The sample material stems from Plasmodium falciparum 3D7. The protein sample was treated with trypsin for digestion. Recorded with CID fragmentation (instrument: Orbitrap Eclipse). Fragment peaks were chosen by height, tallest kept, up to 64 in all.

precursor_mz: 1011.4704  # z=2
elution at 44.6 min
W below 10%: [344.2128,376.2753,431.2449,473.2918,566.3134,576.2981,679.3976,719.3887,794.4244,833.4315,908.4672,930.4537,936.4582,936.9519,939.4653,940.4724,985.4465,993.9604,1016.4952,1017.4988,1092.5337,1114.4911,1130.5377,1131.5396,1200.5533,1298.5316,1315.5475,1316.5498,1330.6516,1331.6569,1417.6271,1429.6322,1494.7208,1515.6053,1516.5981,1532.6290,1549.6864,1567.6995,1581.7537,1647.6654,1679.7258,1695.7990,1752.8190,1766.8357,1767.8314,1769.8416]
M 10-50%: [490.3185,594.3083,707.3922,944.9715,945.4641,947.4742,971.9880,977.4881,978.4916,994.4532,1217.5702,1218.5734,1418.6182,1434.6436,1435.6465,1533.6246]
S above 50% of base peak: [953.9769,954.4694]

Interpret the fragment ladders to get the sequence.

At charge 2+, a precursor m/z of 1011.4704 gives a neutral mass of 2020.926 Da.

y ladder as read from the C-terminus, with water plus a proton (19.018) as the base:
y1 376.2753: +357.2575 = K(+229.16)
y2 490.3185: +114.0432 = N
y4 719.3887: +229.0702 = possibly D + N (order not shown)
y5 833.4315: +114.0428 = N
y6 947.4742: +114.0427 = N
y(n) 1315.5475: +368.0733 = a gap that this step does not resolve
Gap from the last y ion to MH+: 706.39 = a gap that this step does not resolve

Start at 1.007 (a proton) and follow the b series from the N-terminus:
b1 344.2128: +343.2055 = N with the terminal +229.16
b2 431.2449: +87.0321 = S
b3 594.3083: +163.0634 = Y
b4 707.3922: +113.0839 = L/I
b5 794.4244: +87.0322 = S
b6 908.4672: +114.0428 = N
b(n) 1532.6290: +624.1618 = a gap that this step does not resolve
From the last b ion to the whole peptide (MH+ - H2O): 471.29 = possibly K(+229.16) + N (order not shown)

Between the cleavages of b 908.4672 and y 947.4742, by the precursor mass: 167.00 = S(+79.97)

Partial sequence: [+229.1629]-NSYLSNS[+79.9663]NN[229.0702]NK[+229.1629]. Any L could be I.

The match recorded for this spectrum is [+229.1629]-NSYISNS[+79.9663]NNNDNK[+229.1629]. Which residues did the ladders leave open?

Gap 229.0702 -> ND (229.070)
Its calculated mass is 2020.926 Da, and the precursor gives 2020.926.

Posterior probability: 99%
What each peak is:
* 344.21 = b(1)
* 376.28 = y(1)
* 431.24 = b(2)
* 473.29 = y(2)-NH3
* 490.32 = y(2)
* 566.31 = a(3)
* 576.30 = b(3)-H2O
* 594.31 = b(3)
* 679.40 = a(4)
* 707.39 = b(4)
* 719.39 = y(4)
* 794.42 = b(5)
* 833.43 = y(5)
* 908.47 = b(6)
* 930.45 = y(6)-NH3
* 947.47 = y(6)
* 977.49 = b(7)-H3PO4
* 978.49 = b(7)-H3PO4 iso1
* 1016.50 = y(7)-H3PO4
* 1017.50 = y(7)-H3PO4 iso1
* 1130.54 = y(8)-H3PO4
* 1131.54 = y(8)-H3PO4 iso1
* 1217.57 = y(9)-H3PO4
* 1298.53 = y(9)-NH3
* 1315.55 = y(9)
* 1330.65 = y(10)-H3PO4
* 1434.64 = b(11)-H3PO4
* 1515.61 = b(11)-NH3
* 1516.60 = b(11)-NH3 iso1
* 1532.63 = b(11)